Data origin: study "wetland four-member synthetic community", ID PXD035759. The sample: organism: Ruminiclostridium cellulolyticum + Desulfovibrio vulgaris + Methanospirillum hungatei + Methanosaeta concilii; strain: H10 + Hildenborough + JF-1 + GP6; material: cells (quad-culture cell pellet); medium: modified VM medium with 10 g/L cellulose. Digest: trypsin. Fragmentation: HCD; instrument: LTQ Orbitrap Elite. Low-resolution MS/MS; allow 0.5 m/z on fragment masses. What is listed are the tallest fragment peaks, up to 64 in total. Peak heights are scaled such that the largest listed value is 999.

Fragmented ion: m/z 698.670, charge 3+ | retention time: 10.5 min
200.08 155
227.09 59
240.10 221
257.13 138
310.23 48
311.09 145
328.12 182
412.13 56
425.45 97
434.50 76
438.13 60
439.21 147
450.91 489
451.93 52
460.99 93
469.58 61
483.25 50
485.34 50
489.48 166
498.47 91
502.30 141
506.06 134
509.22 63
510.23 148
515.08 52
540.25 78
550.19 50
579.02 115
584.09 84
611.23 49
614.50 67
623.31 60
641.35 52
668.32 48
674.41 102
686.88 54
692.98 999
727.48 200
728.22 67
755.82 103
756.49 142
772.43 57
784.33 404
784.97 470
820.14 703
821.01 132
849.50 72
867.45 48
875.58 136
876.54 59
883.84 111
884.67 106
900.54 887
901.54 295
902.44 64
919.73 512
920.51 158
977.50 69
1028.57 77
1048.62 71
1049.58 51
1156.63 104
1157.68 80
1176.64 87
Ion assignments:
b2-NH3: 240.10
b2: 257.13
b3-H2O: 310.23
b3-NH3: 311.09
b3: 328.12
b4-H2O: 438.13
b4-NH3: 439.21
y9^2: 450.91
b11-H2O^2: 489.48
b11^2: 498.47
y5: 502.30
b5-H2O: 509.22
b5-NH3: 510.23
y11^2: 550.19
y12^2: 579.02
y13^2: 614.50
b7-H2O: 623.31
b7: 641.35
y7: 674.41
p-H2O^3: 692.98
y15^2: 727.48
y16^2: 755.82
y17^2: 784.33
y18^2: 820.14
b9-H2O: 849.50
b9: 867.45
y19^2: 883.84
y9: 900.54
y9 M+1: 901.54
y20^2: 919.73
b11-H2O: 977.50
y10: 1028.57
y12: 1156.63
y12 M+1: 1157.68
Likeliest peptide: QQAQAGGPEAGAQPEGDAGARK, 99%
Monoisotopic mass: 2092.9886 Da; Intensity explained: 72%; Source protein: Chaperone protein DnaK (dnaK, Q72DW8); Measured neutral mass: 2092.988 Da